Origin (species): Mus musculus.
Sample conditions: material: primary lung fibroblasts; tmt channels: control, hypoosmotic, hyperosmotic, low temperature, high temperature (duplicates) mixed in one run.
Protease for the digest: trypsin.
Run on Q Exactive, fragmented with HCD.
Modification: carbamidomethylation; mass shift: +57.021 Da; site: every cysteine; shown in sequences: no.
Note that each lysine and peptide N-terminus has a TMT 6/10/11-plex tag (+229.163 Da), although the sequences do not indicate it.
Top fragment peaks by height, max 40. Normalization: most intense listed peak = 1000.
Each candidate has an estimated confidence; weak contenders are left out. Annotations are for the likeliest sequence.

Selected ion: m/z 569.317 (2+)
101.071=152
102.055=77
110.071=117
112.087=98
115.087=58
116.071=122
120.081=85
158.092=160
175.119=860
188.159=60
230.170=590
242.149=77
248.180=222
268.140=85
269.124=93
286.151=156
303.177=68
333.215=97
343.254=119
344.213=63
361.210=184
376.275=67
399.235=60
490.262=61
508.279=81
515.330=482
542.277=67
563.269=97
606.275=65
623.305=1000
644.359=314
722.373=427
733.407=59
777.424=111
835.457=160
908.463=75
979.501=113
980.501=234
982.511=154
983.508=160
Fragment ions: 175.119 is y1 | 303.177 is y2 | 515.330 is y4 | 777.424 is y6 | 361.210 is b1 | 508.279 is b2 | 623.305 is b3 | 722.373 is b4 | 835.457 is b5 | 158.092 is y1-NH3 | 286.151 is y2-NH3 | 399.235 is y3-NH3 | 333.215 is a1 | 242.149 is internal-LQ | 101.071 is imm Q | 112.087 is imm R-NH3 | 120.081 is imm F | 230.170 is intact tag
Likeliest peptide: MFDVLQR
ID confidence: 99%
Bond coverage: 6 of 6 | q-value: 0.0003